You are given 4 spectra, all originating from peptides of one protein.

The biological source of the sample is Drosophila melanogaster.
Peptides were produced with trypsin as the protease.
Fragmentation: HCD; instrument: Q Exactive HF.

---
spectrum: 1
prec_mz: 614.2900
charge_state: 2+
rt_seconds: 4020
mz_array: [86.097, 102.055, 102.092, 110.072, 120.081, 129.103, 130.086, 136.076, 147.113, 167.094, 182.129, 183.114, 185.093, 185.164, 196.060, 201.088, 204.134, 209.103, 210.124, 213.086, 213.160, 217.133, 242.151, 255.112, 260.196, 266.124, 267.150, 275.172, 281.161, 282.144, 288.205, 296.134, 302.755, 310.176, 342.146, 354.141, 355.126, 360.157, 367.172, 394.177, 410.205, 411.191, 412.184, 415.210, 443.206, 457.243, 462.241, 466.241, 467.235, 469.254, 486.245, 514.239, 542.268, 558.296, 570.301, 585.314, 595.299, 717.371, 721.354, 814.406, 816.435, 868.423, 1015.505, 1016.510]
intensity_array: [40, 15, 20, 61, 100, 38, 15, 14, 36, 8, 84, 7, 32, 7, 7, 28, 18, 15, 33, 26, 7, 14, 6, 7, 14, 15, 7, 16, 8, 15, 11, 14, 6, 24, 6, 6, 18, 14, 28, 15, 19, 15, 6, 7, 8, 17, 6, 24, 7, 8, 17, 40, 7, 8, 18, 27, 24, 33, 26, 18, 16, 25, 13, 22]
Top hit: DPFFYTFYK
Estimated confidence: 0.99
Fragment annotation: y1 = 147.113, y2 = 310.176, y3 = 457.243, y4 = 558.296, y5 = 721.354, y6 = 868.423, y7 = 1015.505, b2 = 213.086, b3 = 360.157, y1-H2O = 129.103, y1-NH3 = 130.086, b3-H2O = 342.146, a2 = 185.093, internal FYT-H2O = 394.177, internal FYT = 412.184, imm. F = 120.081, imm. Y = 136.076

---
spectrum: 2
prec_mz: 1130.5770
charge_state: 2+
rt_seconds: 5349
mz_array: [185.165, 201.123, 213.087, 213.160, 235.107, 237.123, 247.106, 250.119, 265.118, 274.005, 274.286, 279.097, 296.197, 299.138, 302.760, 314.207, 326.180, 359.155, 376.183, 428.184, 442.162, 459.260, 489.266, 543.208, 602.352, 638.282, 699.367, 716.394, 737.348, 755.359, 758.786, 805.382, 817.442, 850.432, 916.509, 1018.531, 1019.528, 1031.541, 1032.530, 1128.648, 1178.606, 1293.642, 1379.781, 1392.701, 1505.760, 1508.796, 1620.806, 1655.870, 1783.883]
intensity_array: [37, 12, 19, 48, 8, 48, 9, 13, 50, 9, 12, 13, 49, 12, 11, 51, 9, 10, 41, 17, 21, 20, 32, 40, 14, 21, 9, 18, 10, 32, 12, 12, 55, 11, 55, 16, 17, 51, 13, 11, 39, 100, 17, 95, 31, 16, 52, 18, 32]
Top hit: LVTYYDIVDFDVTNLLNDK
Estimated confidence: 0.99
Fragment annotation: y3 = 376.183, y4 = 489.266, y5 = 602.352, y6 = 716.394, y7 = 817.442, y8 = 916.509, y9 = 1031.541, y10 = 1178.606, y11 = 1293.642, y12 = 1392.701, y14 = 1620.806, y15 = 1783.883, b2 = 213.160, b3 = 314.207, b6 = 755.359, y3-NH3 = 359.155, y6-NH3 = 699.367, b3-H2O = 296.197, b4-H2O = 459.260, b6-H2O = 737.348, b7-H2O = 850.432, a2 = 185.165, internal VT = 201.123, internal TY-CO = 237.123, internal TY-H2O = 247.106, internal TY = 265.118, internal YD = 279.097, internal TYY = 428.184, internal YYD = 442.162, internal TYYD = 543.208

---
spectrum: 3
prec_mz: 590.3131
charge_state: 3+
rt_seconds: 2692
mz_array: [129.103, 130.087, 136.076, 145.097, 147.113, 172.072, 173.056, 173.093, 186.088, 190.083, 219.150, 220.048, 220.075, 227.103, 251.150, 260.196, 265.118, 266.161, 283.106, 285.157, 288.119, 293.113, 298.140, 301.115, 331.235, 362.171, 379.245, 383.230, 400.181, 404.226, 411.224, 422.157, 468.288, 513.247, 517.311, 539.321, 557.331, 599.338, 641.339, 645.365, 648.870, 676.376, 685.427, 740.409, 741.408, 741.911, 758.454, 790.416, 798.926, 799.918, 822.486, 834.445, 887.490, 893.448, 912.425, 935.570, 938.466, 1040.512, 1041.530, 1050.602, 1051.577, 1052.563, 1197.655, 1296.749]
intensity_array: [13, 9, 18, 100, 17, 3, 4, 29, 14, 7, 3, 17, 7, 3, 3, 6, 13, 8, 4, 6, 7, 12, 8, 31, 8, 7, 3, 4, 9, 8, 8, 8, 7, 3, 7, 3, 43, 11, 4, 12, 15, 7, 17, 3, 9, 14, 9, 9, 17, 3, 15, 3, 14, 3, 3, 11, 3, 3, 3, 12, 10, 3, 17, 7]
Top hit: TADGQVFDLHKPEAIK
Estimated confidence: 0.99
Fragment annotation: y1 = 147.113, y2 = 260.196, y3 = 331.235, y5 = 557.331, y6 = 685.427, y7 = 822.486, y8 = 935.570, y8 2+ = 468.288, y9 = 1050.602, y10 = 1197.655, y10 2+ = 599.338, y11 = 1296.749, y11 2+ = 648.870, y13 2+ = 741.408, y14 2+ = 798.926, y15 2+ = 834.445, b2 = 173.093, b3 = 288.119, y1-H2O = 129.103, y1-NH3 = 130.087, y5-H2O = 539.321, y14-NH3 2+ = 790.416, a2 = 145.097, internal DG = 173.056, internal GQ = 186.088, internal PE = 227.103, internal LH = 251.150, internal HK = 266.161, internal GQV = 285.157, internal PEA = 298.140, internal DGQ = 301.115, internal VFD = 362.171, internal LHK = 379.245, internal DGQV = 400.181, internal PEAI = 411.224, internal FDLH = 513.247, y13 2+ M+1 = 741.911
Probable co-eluting peptide: YEELQITAGR (2+, m/z 590.31): b2 = 293.113, y4 = 404.226, b3 = 422.157, y5 = 517.311, y6 = 645.365, y7 = 758.454

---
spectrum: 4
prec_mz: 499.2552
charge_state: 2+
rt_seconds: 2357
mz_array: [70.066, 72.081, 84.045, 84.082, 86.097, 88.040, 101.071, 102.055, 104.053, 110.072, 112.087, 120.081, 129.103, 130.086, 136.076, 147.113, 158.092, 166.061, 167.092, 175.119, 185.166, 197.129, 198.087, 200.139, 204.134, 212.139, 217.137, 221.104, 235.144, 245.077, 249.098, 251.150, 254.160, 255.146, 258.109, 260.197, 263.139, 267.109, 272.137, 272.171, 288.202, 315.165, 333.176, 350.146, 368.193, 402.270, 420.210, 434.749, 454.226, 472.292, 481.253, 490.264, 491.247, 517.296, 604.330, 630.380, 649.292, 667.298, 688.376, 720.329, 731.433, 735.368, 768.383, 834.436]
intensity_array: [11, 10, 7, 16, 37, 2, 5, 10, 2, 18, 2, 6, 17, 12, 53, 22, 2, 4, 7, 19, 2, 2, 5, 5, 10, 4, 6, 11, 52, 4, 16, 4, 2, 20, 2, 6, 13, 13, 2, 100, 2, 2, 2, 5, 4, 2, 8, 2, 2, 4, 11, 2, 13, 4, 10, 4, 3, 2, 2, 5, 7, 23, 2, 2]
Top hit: YVMLASEGK
Estimated confidence: 0.99
Fragment annotation: y1 = 147.113, y2 = 204.134, y3 = 333.176, y4 = 420.210, y5 = 491.247, y6 = 604.330, y7 = 735.368, y7 2+ = 368.193, y8 = 834.436, b2 = 263.139, y1-H2O = 129.103, y1-NH3 = 130.086, y3-H2O = 315.165, a2 = 235.144, imm. V = 72.081, imm. E-H2O = 84.045, imm. K-NH3 = 84.082, imm. L/I = 86.097, imm. E = 102.055, imm. M = 104.053, imm. Y = 136.076

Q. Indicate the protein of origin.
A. Larval serum protein 1 gamma chain (Lsp1gamma, P11997).

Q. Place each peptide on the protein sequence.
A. TADGQVFDLHKPEAIK (408-423), DPFFYTFYK (476-484), LVTYYDIVDFDVTNLLNDK (520-538), YVMLASEGK (644-652).

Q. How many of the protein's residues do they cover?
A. 7% (53 of 772 residues).